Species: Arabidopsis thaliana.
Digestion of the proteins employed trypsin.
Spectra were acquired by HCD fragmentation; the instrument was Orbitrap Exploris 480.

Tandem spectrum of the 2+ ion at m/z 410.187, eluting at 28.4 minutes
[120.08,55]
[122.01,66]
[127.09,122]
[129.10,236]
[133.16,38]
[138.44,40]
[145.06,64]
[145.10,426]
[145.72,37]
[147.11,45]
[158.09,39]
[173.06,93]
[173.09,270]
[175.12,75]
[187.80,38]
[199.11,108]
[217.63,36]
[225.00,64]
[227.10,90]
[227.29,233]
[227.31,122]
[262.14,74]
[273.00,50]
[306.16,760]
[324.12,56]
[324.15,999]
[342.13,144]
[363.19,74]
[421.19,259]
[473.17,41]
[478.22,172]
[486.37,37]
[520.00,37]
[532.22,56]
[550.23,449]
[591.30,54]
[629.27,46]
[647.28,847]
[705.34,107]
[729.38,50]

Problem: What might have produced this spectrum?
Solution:
* ATPEDMR (prob. 99%)

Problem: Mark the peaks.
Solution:
  145.10 a2
  158.09 y1-NH3
  173.09 b2
  175.12 y1
  199.11 int TP
  227.10 int PE
  306.16 y2
  324.12 int PED-H2O
  324.15 y5++
  342.13 int PED
  421.19 y3
  473.17 int PEDM
  532.22 y4-H2O
  550.23 y4
  629.27 y5-H2O
  647.28 y5